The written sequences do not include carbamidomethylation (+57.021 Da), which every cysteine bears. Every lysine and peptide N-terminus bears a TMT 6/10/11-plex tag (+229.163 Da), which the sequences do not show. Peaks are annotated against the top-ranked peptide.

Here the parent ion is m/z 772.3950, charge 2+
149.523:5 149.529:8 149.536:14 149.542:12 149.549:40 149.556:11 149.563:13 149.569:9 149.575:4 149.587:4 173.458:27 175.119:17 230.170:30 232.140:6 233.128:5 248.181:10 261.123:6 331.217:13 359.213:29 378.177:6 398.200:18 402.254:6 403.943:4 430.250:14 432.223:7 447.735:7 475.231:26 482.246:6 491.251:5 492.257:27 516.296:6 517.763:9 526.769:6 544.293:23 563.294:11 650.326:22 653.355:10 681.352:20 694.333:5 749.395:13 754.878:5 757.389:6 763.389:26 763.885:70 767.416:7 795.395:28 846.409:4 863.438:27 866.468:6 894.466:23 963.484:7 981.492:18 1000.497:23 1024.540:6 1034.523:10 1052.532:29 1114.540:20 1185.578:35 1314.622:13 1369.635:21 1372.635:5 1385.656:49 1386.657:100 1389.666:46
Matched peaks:
175.119  y(1)+
232.140  y(2)+
492.257  y(4)+
563.294  y(5)+
650.326  y(6)+
749.395  y(7)+
863.438  y(8)+
432.223  y(8)++
1000.497  y(9)+
1114.540  y(10)+
1185.578  y(11)+
359.213  b(1)+
430.250  b(2)+
544.293  b(3)+
681.352  b(4)+
795.395  b(5)+
894.466  b(6)+
447.735  b(6)++
981.492  b(7)+
491.251  b(7)++
1052.532  b(8)+
526.769  b(8)++
378.177  y(3)-NH3+
475.231  y(4)-NH3+
846.409  y(8)-NH3+
963.484  b(7)-H2O+
482.246  b(7)-H2O++
1034.523  b(8)-H2O+
517.763  b(8)-H2O++
331.217  a(1)+
402.254  a(2)+
516.296  a(3)+
653.355  a(4)+
866.468  a(6)+
1024.540  a(8)+
763.389  parent-H2O++
763.885  parent-NH3++
233.128  internal-PY-CO
261.123  internal-PY
230.170  intact tag
Possible identities:
- EANHNVSAPYGR: firm, 99%
Chemical formula: C63[13C]4H103N20[15N]O21; Calculated mass: 1542.7742 Da; Cleavages seen: 10 of 11

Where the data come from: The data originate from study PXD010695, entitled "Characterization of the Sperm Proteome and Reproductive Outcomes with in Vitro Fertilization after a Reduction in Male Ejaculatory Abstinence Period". Material from Homo sapiens was analysed. Experimental condition: material: sperm from semen; clinical group: normal. The proteins underwent trypsin digestion. MS2 spectra: HCD, acquired on Orbitrap Fusion.